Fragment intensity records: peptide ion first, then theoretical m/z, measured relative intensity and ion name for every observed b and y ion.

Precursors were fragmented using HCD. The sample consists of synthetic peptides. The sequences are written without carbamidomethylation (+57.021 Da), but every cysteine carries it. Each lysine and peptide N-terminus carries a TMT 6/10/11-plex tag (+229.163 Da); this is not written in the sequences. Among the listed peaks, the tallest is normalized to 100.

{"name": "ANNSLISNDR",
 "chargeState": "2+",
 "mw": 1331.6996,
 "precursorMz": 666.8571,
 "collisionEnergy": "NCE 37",
 "ions": {"175.119": [100, "y1"], "290.146": [5, "y2"], "301.207": [23, "b1"], "415.250": [9, "b2"], "491.221": [14, "y4"], "529.293": [14, "b3"], "604.305": [9, "y5"], "616.325": [36, "b4"], "717.389": [5, "y6"], "729.409": [55, "b5"], "804.421": [9, "y7"], "842.493": [27, "b6"], "918.464": [14, "y8"], "929.525": [9, "b7"], "1032.507": [18, "y9"], "1158.595": [32, "b9"]}}

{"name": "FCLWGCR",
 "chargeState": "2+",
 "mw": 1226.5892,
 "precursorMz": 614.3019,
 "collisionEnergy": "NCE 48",
 "ions": {"175.119": [55, "y1"], "335.150": [6, "y2"], "377.239": [56, "b1"], "392.171": [15, "y3"], "537.269": [100, "b2"], "578.250": [11, "y4"], "650.353": [23, "b3"], "691.334": [7, "y5"], "836.433": [2, "b4"], "851.365": [6, "y6"], "893.454": [2, "b5"]}}

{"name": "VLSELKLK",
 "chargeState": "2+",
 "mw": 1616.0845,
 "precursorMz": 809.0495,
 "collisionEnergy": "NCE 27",
 "ions": {"329.239": [75, "b1"], "376.276": [100, "y1"], "442.323": [60, "b2"], "489.360": [48, "y2"], "529.355": [15, "b3"], "621.415": [31, "b7++"], "644.934": [34, "y7++"], "658.397": [37, "b4"], "771.481": [32, "b5"], "846.618": [29, "y3"], "959.702": [28, "y4"], "1128.739": [17, "b6"], "1175.776": [34, "y6"], "1288.860": [48, "y7"]}}

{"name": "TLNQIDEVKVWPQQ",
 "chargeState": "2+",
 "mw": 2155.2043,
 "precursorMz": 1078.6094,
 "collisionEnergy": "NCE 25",
 "ions": {"372.188": [60, "y3"], "558.267": [30, "y4"], "750.445": [20, "b9++"], "799.980": [40, "b10++"], "893.019": [100, "b11++"], "914.514": [20, "b6"], "1005.575": [20, "b13++"]}}

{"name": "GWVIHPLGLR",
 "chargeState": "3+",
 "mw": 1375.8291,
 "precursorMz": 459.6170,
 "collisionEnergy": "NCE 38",
 "ions": {"175.119": [16, "y1"], "278.184": [9, "y5++"], "287.192": [9, "b1"], "288.203": [2, "y2"], "345.224": [20, "y3"], "346.714": [3, "y6++"], "411.745": [3, "b5++"], "458.309": [26, "y4"], "473.271": [61, "b2"], "555.361": [95, "y5"], "572.339": [100, "b3"], "685.423": [38, "b4"], "692.420": [10, "y6"], "805.504": [2, "y7"], "822.482": [2, "b5"]}}

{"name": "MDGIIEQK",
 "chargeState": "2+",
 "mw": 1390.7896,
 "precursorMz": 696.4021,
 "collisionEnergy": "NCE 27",
 "ions": {"361.211": [28, "b1"], "376.276": [32, "y1"], "476.238": [100, "b2"], "504.334": [43, "y2"], "533.259": [12, "b3"], "633.377": [31, "y3"], "646.343": [37, "b4"], "746.461": [39, "y4"], "759.427": [26, "b5"], "888.470": [29, "b6"], "916.567": [76, "y6"], "1016.528": [13, "b7"], "1031.593": [26, "y7"]}}